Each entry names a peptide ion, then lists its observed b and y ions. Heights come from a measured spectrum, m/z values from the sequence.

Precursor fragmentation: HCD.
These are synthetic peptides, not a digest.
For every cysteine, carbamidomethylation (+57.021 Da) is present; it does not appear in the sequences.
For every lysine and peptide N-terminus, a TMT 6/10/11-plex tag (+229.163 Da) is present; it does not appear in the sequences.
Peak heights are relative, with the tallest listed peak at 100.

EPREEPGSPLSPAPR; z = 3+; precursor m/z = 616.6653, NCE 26
175.119: 7 (y1)
306.687: 7 (b3++)
359.213: 56 (b1)
369.219: 11 (y7++)
371.208: 9 (b4++)
435.730: 92 (b5++)
440.262: 6 (y4)
489.772: 7 (y10++)
512.767: 7 (b7++)
527.294: 10 (y5)
556.283: 16 (b8++)
661.351: 8 (b10++)
704.867: 19 (b11++)
737.430: 18 (y7)
745.392: 100 (y14++)
788.912: 33 (b13++)
837.438: 5 (b14++)
978.537: 48 (y10)

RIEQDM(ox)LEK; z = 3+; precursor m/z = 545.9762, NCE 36
193.639: 3 (b1++)
314.703: 13 (b3++)
376.276: 23 (y1)
378.732: 5 (b4++)
386.271: 2 (b1)
436.245: 100 (b5++)
505.318: 37 (y2)
509.763: 8 (b6++)
566.305: 2 (b7++)
618.402: 20 (y3)
628.398: 5 (b3)
630.826: 3 (b8++)
756.457: 3 (b4)
765.438: 6 (y4)
871.484: 7 (b5)

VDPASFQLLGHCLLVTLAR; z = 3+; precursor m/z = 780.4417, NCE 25
175.119: 25 (y1)
329.239: 21 (b1)
444.266: 100 (b2)
460.288: 29 (y4)
541.811: 70 (y9++)
559.356: 18 (y5)
570.321: 40 (y10++)
612.355: 21 (b4)
626.863: 18 (y11++)
672.440: 19 (y6)
697.885: 25 (b11++)
699.387: 65 (b5)
777.900: 19 (b12++)
785.524: 24 (y7)
846.456: 18 (b6)
940.519: 15 (b15++)
945.555: 66 (y8)
948.530: 25 (y17++)
974.514: 52 (b7)
1082.614: 25 (y9)
1087.599: 29 (b8)
1139.635: 81 (y10)
1200.683: 17 (b9)
1252.719: 23 (y11)
1257.704: 18 (b10)

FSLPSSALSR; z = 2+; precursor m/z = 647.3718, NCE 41
175.119: 89 (y1)
262.151: 12 (y2)
359.198: 5 (y7++)
375.235: 8 (y3)
377.239: 43 (b1)
415.740: 5 (y8++)
446.272: 15 (y4)
464.271: 88 (b2)
533.304: 8 (y5)
577.355: 100 (b3)
620.336: 7 (y6)
717.389: 71 (y7)
761.440: 14 (b5)
830.473: 41 (y8)
848.472: 33 (b6)
917.505: 41 (y9)
919.509: 34 (b7)
1032.593: 6 (b8)

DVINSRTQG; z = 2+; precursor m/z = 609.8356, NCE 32
204.098: 13 (y2)
305.146: 14 (y3)
345.197: 75 (b1)
444.266: 50 (b2)
457.766: 55 (b6++)
461.247: 5 (y4)
508.290: 13 (b7++)
548.279: 13 (y5)
557.350: 55 (b3)
572.320: 36 (b8++)
662.322: 30 (y6)
671.393: 51 (b4)
758.425: 28 (b5)
775.406: 54 (y7)
874.474: 100 (y8)

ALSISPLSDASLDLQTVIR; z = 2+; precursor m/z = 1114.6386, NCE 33
175.119: 5 (y1)
288.203: 1 (y2)
301.207: 12 (b1)
414.291: 12 (b2)
488.319: 2 (y4)
501.323: 16 (b3)
614.407: 13 (b4)
616.378: 1 (y5)
701.440: 18 (b5)
729.462: 13 (y6)
844.489: 1 (y7)
911.576: 4 (b7)
1113.635: 4 (b9)
1115.642: 100 (y10)
1499.815: 2 (b13)
1527.838: 4 (y14)
1614.870: 3 (y15)

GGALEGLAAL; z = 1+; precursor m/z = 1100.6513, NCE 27
287.192: 4 (b1)
344.213: 3 (b2)
387.260: 3 (y4)
415.250: 15 (b3)
528.334: 29 (b4)
657.377: 65 (b5)
686.408: 2 (y7)
714.398: 28 (b6)
827.482: 82 (b7)
898.520: 100 (b8)
969.557: 94 (b9)